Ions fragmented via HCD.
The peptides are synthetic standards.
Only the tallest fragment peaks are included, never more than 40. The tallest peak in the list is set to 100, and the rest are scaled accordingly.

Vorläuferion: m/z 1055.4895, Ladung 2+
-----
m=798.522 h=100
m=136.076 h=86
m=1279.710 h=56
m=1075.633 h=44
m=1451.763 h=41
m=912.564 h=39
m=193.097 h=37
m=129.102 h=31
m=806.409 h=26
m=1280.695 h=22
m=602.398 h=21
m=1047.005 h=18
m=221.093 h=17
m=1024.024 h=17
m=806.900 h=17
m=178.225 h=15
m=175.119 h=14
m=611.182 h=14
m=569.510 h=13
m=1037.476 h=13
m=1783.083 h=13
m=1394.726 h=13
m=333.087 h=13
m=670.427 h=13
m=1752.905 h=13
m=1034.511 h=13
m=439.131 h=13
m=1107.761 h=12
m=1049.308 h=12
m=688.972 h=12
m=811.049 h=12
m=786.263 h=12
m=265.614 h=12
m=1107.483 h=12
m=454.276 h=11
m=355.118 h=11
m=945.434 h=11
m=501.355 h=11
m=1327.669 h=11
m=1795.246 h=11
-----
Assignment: GYYDC(cam)GDGFYNPVTRVVK, 99%
Modifications: carbamidomethylation on C5 | Monoisotopic mass: 2108.9626 Da | Matched intensity: 65% | Observed mass: 2108.964 Da
Assignments: {"y1-18": 129.102, "Y immonium": 136.076, "a2": 193.097, "b2": 221.093, "internal-DC(cam)G": 333.087, "internal-YDC(cam)": 439.131, "internal-PVTR": 454.276, "y4": 501.355, "y5": 602.398, "y7": 798.522, "y14^2": 806.409, "y8": 912.564, "y16^2": 945.434, "y9": 1075.633, "y11": 1279.710, "y12": 1394.726, "y13": 1451.763}